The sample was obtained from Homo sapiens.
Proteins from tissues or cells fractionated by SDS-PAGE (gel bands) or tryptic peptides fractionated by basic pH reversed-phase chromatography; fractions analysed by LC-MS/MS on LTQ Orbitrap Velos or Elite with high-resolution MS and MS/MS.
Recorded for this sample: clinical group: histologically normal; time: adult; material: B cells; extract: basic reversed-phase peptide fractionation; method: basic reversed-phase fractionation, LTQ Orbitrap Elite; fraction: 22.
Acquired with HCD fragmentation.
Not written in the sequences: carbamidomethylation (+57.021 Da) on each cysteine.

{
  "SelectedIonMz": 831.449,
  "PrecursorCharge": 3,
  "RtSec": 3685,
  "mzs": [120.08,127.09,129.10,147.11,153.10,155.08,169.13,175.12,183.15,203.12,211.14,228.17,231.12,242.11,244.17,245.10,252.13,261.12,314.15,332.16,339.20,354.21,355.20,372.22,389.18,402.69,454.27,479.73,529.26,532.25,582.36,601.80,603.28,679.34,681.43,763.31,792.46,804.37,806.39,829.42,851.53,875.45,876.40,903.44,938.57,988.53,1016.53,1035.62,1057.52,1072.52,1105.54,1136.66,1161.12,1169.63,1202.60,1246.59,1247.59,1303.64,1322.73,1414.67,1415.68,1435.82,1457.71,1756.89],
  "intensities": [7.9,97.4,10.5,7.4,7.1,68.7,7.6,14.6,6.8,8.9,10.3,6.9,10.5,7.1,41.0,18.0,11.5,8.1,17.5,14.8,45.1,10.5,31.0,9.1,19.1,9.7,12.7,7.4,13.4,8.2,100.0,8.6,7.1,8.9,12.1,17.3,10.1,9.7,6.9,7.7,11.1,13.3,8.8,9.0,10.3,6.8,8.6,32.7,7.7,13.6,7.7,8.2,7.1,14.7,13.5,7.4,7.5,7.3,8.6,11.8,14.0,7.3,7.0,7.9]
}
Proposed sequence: GPPPTSHFHVLADTPSGLVPLQPK
How sure: 0.99
Close rivals: none found
PTMs: none | Elemental formula: C115H178N30O32 | Explained intensity: 63% | Organism: Homo sapiens | Stretches of unproven order: G1-P2, P4-H9, A12-D13, G17-L18, P20-L21
Fragment matches: 120.08 F immonium | 127.09 a2 | 129.10 y1-H2O | 147.11 y1 | 155.08 b2 | 183.15 internal-PL-CO | 211.14 internal-PL | 242.11 internal-PSG | 244.17 y2 | 252.13 b3 | 339.20 internal-PLQ | 354.21 y3-H2O | 355.20 y3-NH3 | 372.22 y3 | 454.27 internal-PSGLV | 479.73 b9²⁺ | 529.26 b10²⁺ | 582.36 y5 | 681.43 y6 | 851.53 y8 | 938.57 y9 | 1035.62 y10 | 1057.52 b10 | 1136.66 y11 | 1161.12 y22-NH3²⁺ | 1169.63 y22²⁺ | 1322.73 y13 | 1435.82 y14 | 1457.71 b14